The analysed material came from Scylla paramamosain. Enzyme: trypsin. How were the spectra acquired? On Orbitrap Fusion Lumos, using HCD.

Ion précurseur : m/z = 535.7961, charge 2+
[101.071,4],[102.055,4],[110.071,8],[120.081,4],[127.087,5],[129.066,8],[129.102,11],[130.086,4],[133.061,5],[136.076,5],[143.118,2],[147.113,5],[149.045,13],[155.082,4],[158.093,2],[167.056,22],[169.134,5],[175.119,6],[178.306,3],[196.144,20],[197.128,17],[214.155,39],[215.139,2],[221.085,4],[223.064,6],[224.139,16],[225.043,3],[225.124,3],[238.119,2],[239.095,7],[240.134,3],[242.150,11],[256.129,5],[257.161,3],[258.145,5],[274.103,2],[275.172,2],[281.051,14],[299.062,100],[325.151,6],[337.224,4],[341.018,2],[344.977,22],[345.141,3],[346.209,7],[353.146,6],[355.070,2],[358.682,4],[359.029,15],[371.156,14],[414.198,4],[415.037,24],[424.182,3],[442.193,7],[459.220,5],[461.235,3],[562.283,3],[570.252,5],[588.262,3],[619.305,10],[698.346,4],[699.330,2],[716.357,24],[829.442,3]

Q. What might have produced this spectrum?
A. QIIPGTDAQK
Probability correct: 99%

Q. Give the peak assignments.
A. 147.11: y1 | 275.17: y2 | 346.21: y3 | 461.24: y4 | 562.28: y5 | 619.31: y6 | 716.36: y7 | 358.68: y7(2+) | 829.44: y8 | 242.15: b2 | 129.10: y1-H2O | 130.09: y1-NH3 | 257.16: y2-H2O | 258.15: y2-NH3 | 698.35: y7-H2O | 699.33: y7-NH3 | 224.14: b2-H2O | 225.12: b2-NH3 | 337.22: b3-H2O | 101.07: a1 | 214.16: a2 | 238.12: int PGT-H2O | 256.13: int PGT | 274.10: int GTD | 345.14: int GTDA | 371.16: int PGTD | 442.19: int PGTDA | 570.25: int PGTDAQ

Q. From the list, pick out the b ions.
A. b2.